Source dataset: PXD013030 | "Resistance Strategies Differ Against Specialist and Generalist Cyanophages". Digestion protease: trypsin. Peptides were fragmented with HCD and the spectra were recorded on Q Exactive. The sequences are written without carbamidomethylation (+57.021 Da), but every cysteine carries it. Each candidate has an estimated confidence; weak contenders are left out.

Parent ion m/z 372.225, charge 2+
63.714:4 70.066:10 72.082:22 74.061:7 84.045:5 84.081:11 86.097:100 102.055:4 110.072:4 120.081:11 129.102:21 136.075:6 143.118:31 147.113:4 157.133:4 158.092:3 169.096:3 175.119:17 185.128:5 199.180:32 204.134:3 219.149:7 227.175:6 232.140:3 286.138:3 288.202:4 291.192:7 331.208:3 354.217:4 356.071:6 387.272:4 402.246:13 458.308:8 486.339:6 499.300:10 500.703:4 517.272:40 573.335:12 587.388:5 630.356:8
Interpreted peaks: 175.12 (y(1)), 232.14 (y(2)), 331.21 (y(3)), 402.25 (y(4)), 517.27 (y(5)), 630.36 (y(6)), 227.18 (b(2)), 158.09 (y(1)-NH3), 199.18 (a(2)), 286.14 (int. DAV), 72.08 (immonium V), 86.10 (immonium L/I)
Rank 1: LLDAVGR (99%)
Modified residues: none; Chemical formula: C32H58N10O10; Matched intensity: 54%; Backbone bonds with an ion: 6 of 6; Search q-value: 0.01; Residues whose order the peaks leave open: none